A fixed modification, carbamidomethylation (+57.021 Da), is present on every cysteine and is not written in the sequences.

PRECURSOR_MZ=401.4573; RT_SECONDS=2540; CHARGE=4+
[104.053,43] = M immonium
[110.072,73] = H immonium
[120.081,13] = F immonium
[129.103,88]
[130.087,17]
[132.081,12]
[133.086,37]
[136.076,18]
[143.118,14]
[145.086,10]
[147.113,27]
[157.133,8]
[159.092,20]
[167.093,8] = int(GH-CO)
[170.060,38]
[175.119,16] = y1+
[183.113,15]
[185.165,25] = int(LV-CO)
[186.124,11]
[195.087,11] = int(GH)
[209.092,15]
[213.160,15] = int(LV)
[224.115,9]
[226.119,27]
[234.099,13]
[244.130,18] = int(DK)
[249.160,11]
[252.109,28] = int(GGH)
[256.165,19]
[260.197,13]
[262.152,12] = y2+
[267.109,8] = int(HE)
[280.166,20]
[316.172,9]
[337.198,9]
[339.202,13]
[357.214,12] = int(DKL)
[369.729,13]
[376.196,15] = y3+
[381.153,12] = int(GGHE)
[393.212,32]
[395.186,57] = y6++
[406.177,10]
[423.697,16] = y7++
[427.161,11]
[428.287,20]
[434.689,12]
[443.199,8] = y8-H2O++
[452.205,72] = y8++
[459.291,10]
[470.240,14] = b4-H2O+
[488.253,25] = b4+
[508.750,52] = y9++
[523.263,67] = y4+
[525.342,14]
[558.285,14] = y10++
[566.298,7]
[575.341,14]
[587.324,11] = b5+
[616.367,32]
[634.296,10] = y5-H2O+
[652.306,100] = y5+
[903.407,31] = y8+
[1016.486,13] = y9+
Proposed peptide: MDKLVLGGHEFNSR
P(correct): 99%
PTMs: none
Formula: C69H111N21O21S
Calculated monoisotopic mass: 1601.7984 Da
Error: +1.0 ppm
Share of listed intensity explained: 55%
Cleavages seen: 10 of 13
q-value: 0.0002
Species: Clostridioides difficile
Residues the ladder does not order: M1-L4

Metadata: Source organism: Clostridioides difficile 630. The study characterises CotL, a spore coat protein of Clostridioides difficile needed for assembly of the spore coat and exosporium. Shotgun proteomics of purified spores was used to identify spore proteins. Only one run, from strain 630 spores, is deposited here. Proteolysis was carried out with trypsin. The instrument in this experiment was Q Exactive HF; ions were fragmented by HCD.